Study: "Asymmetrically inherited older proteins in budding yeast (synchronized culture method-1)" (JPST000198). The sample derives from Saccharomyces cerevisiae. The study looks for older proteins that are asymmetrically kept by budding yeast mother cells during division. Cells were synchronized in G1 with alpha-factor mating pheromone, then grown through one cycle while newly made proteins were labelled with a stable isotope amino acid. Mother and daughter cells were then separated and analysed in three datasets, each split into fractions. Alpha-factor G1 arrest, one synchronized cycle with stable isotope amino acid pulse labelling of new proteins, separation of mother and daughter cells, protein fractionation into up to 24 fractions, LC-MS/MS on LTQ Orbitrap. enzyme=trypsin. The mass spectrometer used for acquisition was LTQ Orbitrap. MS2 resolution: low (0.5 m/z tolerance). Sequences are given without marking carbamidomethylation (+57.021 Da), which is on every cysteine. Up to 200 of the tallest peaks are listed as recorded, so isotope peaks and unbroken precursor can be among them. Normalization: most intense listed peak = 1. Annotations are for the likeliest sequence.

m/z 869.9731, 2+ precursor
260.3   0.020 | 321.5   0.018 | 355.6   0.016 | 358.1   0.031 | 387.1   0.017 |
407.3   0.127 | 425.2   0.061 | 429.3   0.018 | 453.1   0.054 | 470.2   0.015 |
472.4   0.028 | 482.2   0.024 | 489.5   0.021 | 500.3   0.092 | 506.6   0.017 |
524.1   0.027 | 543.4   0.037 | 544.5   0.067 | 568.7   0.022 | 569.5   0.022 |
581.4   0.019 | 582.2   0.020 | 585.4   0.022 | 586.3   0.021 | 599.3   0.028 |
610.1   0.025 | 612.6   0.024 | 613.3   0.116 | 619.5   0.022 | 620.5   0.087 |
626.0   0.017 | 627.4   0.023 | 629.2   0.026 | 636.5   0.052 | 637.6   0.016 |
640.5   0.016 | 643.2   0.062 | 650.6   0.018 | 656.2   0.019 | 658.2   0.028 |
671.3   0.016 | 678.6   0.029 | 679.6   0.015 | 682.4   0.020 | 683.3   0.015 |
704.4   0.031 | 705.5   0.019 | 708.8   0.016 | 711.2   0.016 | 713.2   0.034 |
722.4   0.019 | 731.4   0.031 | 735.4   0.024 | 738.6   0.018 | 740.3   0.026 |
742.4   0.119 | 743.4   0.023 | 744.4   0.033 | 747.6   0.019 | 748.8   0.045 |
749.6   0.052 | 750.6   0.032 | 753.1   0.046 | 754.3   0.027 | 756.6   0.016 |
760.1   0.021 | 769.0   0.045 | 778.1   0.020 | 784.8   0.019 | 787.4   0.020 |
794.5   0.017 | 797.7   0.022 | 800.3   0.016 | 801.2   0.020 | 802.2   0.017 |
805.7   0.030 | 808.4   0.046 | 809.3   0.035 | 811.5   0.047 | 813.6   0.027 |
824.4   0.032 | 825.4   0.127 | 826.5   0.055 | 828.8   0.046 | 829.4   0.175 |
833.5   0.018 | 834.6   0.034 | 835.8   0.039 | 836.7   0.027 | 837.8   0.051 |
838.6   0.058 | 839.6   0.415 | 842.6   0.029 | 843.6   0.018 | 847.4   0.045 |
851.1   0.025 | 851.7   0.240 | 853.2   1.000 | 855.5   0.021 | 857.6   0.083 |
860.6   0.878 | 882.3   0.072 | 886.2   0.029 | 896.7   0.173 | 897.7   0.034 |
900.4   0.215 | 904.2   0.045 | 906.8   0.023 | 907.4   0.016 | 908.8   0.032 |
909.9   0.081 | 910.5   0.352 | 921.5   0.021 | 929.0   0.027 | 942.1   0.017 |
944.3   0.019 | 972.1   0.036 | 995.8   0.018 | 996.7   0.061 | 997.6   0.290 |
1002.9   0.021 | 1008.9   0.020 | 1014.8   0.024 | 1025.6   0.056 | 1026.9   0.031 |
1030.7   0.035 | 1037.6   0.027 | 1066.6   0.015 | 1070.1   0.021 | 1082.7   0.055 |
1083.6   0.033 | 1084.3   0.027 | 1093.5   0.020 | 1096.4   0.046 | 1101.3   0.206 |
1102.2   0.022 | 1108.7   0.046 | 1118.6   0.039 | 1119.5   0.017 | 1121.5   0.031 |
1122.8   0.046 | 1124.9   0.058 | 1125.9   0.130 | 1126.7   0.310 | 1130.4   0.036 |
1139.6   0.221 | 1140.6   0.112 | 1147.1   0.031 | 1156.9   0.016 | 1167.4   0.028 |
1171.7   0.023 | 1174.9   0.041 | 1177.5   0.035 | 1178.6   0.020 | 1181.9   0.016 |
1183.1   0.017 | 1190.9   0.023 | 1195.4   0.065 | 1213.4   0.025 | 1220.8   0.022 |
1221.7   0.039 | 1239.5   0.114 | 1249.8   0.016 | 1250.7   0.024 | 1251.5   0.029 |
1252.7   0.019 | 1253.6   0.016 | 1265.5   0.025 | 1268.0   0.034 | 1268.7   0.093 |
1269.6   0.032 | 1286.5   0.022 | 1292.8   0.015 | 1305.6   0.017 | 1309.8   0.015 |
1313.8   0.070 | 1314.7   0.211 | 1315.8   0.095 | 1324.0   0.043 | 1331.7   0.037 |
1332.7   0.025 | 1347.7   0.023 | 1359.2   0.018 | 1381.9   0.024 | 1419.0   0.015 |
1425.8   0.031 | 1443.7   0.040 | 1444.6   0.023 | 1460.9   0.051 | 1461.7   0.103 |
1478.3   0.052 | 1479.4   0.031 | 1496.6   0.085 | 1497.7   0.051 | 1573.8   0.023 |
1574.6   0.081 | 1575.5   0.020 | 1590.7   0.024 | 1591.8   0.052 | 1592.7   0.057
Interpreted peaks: y4 at 544.5, y7 +PVV at 839.6, y8 +A at 910.5, y9 +S at 997.6, y10 +E at 1126.7, y11 +I at 1239.5, y11 2+ at 620.5, y13 +DA at 1425.8, b5 at 500.3, b6 +I at 613.3, b8 +ES at 829.4, b9 +A at 900.4, b11 +PV at 1096.4, y10-H2O at 1108.7, b5-H2O at 482.2, b8-H2O at 811.5, a6 at 585.4, b7 or y6 at 742.4, precursor-H2O 2+ at 860.6
Leading candidate: AIEDAIESAPVVLFMK(+6.02)
Confidence: 99%
Runners-up: none in contention
Formula: C73[13C]6H129N17O24S; Precursor mass error: -0.1 ppm; Share of listed intensity explained: 30%; Bonds covered: 8 of 15; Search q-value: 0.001; Measured neutral mass: 1737.932 Da; Order not shown by the fragments: A1-E3, D4-A5, P10-V11, L13-K16